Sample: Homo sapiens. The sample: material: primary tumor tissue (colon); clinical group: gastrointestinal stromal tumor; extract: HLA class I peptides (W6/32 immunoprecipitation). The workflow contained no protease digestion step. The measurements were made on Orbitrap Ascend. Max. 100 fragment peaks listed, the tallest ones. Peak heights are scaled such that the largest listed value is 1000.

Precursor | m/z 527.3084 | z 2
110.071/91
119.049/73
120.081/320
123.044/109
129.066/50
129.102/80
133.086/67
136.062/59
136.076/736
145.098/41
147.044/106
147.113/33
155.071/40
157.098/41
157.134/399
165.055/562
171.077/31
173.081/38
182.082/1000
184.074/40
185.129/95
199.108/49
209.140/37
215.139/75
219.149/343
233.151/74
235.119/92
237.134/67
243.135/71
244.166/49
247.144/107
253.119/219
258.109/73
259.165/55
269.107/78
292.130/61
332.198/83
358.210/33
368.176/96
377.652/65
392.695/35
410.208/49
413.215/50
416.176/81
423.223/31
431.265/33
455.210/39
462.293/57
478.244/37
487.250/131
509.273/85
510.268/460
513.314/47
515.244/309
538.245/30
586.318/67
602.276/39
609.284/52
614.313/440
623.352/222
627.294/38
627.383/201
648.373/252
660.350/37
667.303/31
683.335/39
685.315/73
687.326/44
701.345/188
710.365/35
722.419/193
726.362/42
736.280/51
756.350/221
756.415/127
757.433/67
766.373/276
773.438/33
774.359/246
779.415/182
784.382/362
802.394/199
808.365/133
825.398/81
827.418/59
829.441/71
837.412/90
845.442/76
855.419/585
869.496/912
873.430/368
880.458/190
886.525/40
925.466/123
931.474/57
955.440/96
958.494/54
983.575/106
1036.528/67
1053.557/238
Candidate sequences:
1) AIFVLPHEK [0.99]
Modified residues: none | Elemental formula: C51H80N12O12 | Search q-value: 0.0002 | Neutral mass: 1052.602 Da
Assigned peaks: 110.07 [immonium H], 120.08 [immonium F], 129.10 [y1-H2O+], 147.11 [y1+], 157.13 [a2+], 185.13 [b2+], 332.20 [b3+], 413.22 [y3+], 431.27 [b4+], 510.27 [y4+], 623.35 [y5+], 722.42 [y6+], 869.50 [y7+]
Looks chimeric with: VFMHVSTAY, charge 2, m/z 527.76; its peaks: 182.08 [y1+], 247.14 [b2+], 253.12 [y2+], 515.24 [b4+], 614.31 [b5+], 701.35 [b6+], 802.39 [b7+], 808.37 [y7+], 873.43 [b8+], 955.44 [y8+]